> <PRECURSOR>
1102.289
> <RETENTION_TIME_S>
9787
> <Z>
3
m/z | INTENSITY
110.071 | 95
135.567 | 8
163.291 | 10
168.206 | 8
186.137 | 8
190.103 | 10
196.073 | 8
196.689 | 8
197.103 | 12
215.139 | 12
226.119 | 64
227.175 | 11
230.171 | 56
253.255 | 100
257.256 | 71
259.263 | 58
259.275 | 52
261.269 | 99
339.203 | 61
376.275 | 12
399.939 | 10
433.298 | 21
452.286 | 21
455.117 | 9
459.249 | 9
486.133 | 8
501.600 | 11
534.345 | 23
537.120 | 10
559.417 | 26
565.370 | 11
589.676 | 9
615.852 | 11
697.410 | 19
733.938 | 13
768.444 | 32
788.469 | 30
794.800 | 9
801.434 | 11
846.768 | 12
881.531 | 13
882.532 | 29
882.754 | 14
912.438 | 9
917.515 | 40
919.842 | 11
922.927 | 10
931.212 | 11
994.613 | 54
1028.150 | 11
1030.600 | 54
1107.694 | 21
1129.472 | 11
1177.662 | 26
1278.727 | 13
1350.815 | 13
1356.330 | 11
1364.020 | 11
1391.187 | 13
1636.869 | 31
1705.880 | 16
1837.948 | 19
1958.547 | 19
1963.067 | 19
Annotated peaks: 376.275 = y1 | 433.298 = y2 | 534.345 = y3 | 697.410 = y4 | 768.444 = y5 | 881.531 = y6 | 994.613 = y7 | 1107.694 = y8 | 215.139 = b2 | 788.469 = b5 | 917.515 = b6 | 1030.600 = b7 | 1177.662 = b8 | 1278.727 = b9 | 1705.880 = b13-NH3 | 339.203 = int. PQI | 452.286 = int. PQII | 565.370 = int. PQIIL | 110.071 = immonium H | 230.171 = whole tag
Possible identities:
1. TITK(tmt)DELFTIEDSHPQIILIAYTGK(tmt) - high
Modifications: a TMT 6/10/11-plex tag on K4 and a TMT 6/10/11-plex tag on K25
Formula: C146[13C]8H248N32[15N]2O45
Calculated monoisotopic mass: 3303.8372 Da
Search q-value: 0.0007
Residues whose order the peaks leave open: T1-I2, T3-D5, I10-I17

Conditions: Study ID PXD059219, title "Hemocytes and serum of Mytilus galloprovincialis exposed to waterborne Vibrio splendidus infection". Organism(s): Mytilus galloprovincialis. Digest: trypsin. MS used: LTQ Orbitrap Elite.